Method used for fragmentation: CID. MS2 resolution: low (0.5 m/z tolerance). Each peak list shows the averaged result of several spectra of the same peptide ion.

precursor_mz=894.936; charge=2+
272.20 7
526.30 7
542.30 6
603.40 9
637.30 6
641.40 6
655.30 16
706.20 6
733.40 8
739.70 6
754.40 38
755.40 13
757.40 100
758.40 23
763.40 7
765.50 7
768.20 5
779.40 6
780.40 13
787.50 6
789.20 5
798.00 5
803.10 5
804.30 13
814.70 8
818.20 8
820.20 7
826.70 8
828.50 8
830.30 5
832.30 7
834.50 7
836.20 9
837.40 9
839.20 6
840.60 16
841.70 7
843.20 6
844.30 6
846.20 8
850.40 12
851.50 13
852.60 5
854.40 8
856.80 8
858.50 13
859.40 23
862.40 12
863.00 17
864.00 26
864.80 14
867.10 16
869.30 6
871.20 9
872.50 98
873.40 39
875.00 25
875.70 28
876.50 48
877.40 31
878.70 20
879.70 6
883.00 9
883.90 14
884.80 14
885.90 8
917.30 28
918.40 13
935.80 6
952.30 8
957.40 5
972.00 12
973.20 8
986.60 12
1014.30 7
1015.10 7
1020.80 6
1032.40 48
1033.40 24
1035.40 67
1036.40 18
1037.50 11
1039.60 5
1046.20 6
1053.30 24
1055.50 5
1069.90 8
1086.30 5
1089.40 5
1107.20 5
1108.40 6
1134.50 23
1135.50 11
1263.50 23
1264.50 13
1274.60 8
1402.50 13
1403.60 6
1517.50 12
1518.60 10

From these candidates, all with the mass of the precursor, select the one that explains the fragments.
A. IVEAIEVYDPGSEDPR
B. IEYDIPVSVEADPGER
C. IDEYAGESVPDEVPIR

The answer is IVEAIEVYDPGSEDPR, option A. Matched b and y ions stand at 15 for A, 3 for B and 1 for C.

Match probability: 0.99
Annotated peaks: 272.20: y2 | 757.40: y7 | 872.50: y8 | 1035.40: y9 | 1134.50: y10 | 1263.50: y11 | 526.30: b5 | 655.30: b6 | 754.40: b7 | 1032.40: b9 | 1402.50: b13 | 637.30: b6-H2O | 755.40: b7 iso1 | 758.40: y7 iso1 | 873.40: y8 iso1 | 1033.40: b9 iso1 | 1036.40: y9 iso1 | 1135.50: y10 iso1 | 1264.50: y11 iso1 | 1403.60: b13 iso1